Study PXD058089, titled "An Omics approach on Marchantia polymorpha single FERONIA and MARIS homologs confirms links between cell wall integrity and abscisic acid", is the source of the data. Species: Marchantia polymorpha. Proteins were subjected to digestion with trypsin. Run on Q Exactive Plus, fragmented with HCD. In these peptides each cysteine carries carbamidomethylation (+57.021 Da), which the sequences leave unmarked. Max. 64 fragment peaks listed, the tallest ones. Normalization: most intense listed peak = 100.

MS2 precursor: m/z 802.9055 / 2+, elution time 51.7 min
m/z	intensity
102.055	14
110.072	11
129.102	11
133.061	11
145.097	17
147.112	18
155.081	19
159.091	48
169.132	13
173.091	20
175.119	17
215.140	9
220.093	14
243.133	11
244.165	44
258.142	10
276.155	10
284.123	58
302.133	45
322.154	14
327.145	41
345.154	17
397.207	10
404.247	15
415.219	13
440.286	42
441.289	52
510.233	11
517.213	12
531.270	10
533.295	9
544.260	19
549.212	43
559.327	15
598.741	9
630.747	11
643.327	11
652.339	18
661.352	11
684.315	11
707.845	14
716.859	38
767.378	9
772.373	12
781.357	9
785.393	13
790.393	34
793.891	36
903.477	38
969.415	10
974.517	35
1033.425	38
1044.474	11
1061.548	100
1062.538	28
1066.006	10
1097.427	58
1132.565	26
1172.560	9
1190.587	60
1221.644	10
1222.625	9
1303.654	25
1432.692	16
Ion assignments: 147.112 -> y1 | 276.155 -> y2 | 404.247 -> y3 | 533.295 -> y4 | 661.352 -> y5 | 790.393 -> y6 | 903.477 -> y7 | 974.517 -> y8 | 1061.548 -> y9 | 531.270 -> y9^2 | 1190.587 -> y10 | 1303.654 -> y11 | 652.339 -> y11^2 | 716.859 -> y12^2 | 767.378 -> y13^2 | 173.091 -> b2 | 302.133 -> b3 | 415.219 -> b4 | 544.260 -> b5 | 129.102 -> y1-H2O | 258.142 -> y2-H2O | 772.373 -> y6-H2O | 1172.560 -> y10-H2O | 643.327 -> y11-H2O^2 | 707.845 -> y12-H2O^2 | 155.081 -> b2-H2O | 284.123 -> b3-H2O | 397.207 -> b4-H2O | 684.315 -> b7-H2O | 145.097 -> a2 | 793.891 -> precursor-H2O^2 | 215.140 -> internal-EL-CO | 243.133 -> internal-EL | 102.055 -> Imm-E
Suggested sequence: ATELESALEQEKEK, 99%
Calculated monoisotopic mass: 1603.7941 Da; Backbone bonds with an ion: 13 of 13